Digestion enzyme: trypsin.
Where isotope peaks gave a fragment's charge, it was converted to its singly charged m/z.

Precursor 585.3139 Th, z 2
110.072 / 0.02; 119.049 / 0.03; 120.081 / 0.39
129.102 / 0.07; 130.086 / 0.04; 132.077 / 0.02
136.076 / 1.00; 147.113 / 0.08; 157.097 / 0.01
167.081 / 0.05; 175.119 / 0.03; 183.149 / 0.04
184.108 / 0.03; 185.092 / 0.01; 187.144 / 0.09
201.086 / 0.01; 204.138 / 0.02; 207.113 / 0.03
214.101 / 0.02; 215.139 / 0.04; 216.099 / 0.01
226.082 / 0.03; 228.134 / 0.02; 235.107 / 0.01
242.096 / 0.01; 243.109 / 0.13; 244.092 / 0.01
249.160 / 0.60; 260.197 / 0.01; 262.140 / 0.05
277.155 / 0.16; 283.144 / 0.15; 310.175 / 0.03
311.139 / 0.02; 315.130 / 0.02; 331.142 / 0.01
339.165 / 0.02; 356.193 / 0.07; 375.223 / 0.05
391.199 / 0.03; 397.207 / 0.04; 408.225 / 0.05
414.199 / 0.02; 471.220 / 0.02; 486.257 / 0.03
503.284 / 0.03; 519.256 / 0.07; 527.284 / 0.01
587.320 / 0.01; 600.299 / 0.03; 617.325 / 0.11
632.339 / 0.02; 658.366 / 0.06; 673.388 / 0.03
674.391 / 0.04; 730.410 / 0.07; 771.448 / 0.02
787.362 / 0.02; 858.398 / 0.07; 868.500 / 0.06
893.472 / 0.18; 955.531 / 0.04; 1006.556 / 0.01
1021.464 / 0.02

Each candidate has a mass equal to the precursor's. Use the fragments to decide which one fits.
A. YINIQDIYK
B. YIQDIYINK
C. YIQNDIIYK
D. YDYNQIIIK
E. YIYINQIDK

E: YIYINQIDK. Per candidate, the matched b and y ions number 7 for A, 4 for B, 6 for C, 3 for D and 9 for E.

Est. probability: 99%
Annotated peaks:
129.10: y1-H2O
130.09: y1-NH3
136.08: Imm-Y
147.11: y1
228.13: internal-IN
243.11: internal-NQ
249.16: a2
262.14: y2
277.16: b2
356.19: internal-INQ
375.22: y3
391.20: internal-YIN
471.22: internal-NQID
486.26: y4-NH3
503.28: y4
519.26: internal-YINQ
600.30: y5-NH3
617.33: y5
730.41: y6
893.47: y7
1006.56: y8